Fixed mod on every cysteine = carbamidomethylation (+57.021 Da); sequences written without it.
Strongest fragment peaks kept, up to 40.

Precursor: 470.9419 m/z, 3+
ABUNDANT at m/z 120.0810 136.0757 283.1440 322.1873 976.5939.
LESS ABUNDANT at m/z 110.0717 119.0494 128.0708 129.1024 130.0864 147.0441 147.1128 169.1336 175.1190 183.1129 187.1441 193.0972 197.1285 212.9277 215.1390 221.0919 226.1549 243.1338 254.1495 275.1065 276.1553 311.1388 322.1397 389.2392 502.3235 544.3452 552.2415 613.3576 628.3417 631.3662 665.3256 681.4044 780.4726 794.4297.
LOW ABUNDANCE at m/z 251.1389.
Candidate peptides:
1. YGTIPVVHAVGGLK	firm
Calculated mass: 1409.8031 Da
Error: +0.6 ppm
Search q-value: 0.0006
Precursor neutral mass: 1409.804 Da
Peak identities:
* 136.08 = immonium Y
* 976.59 = y10
* 780.47 = y8
* 681.40 = y7
* 169.13 = internal-PV-CO
* 197.13 = internal-PV
* 147.11 = y1
* 187.14 = internal-TI-CO
* 129.10 = y1-H2O
* 221.09 = b2
* 544.35 = y6
* 193.10 = a2
* 130.09 = y1-NH3
* 110.07 = immonium H
* 322.14 = b3
* 215.14 = internal-TI

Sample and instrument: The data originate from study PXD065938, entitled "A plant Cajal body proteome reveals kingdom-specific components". The sample is from Nicotiana benthamiana. Peptides were generated by digestion with trypsin. Where isotope peaks gave a fragment's charge, it was converted to its singly charged m/z.